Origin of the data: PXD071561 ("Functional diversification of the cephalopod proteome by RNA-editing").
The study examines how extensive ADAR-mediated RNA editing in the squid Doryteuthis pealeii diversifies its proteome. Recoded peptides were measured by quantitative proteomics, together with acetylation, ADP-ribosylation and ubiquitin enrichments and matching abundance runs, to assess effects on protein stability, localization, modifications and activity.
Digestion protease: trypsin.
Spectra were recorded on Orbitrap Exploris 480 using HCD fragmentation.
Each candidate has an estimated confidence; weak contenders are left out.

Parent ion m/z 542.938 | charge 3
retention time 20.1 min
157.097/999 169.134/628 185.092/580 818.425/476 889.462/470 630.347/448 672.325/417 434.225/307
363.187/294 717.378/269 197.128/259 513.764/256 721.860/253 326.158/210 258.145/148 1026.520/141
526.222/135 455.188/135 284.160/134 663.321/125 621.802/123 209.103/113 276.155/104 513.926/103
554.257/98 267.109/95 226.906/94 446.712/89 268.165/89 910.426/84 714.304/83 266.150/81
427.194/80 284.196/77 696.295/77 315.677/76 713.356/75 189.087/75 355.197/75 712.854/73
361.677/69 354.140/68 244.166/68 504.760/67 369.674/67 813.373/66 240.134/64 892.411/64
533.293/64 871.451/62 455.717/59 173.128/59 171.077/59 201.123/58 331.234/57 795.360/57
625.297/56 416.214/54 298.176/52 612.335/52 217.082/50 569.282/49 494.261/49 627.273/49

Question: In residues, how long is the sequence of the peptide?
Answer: Its length is 16 residues.

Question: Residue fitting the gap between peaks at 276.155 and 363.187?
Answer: Gap 87.032: serine (S), residue mass 87.032.

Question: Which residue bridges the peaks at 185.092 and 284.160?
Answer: Difference 99.068, in line with valine (V) (residue mass 99.068).

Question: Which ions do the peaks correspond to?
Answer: y_2 (276.155); y_3 (363.187); y_4 (434.225); y_5 (533.293); y_6 (630.347); y_6 2+ (315.677); y_7 (717.378); y_8 (818.425); y_9 (889.462); y_10 (1026.520); y_10 2+ (513.764); y_12 2+ (621.802); y_13 2+ (672.325); y_14 2+ (721.860); y_15 3+ (513.926); b_2 (185.092); b_3 (284.160); b_7 2+ (369.674); b_9 (910.426); b_9 2+ (455.717); y_2-H2O (258.145); y_4-H2O (416.214); y_4-NH3 2+ (209.103); y_6-H2O (612.335); y_9-H2O (871.451); y_10-H2O 2+ (504.760); y_11-H2O 2+ (569.282); y_13-H2O 2+ (663.321); y_14-H2O 2+ (712.854); b_3-H2O (266.150); b_9-H2O (892.411); b_9-H2O 2+ (446.712); a_2 (157.097); internal PV-CO (169.134); internal TS-H2O (171.077); internal VT-CO (173.128); internal TS (189.087); internal PV (197.128); internal VT (201.123); internal SE (217.082); internal EH (267.109); internal PVA (268.165); internal PVT (298.176); internal SEH (354.140); internal SPVA (355.197); internal TSEH (455.188); y_14-H2O 2+ iso1 (713.356)

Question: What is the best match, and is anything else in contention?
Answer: {"SPVTSEHATSPVASEK": "confident"}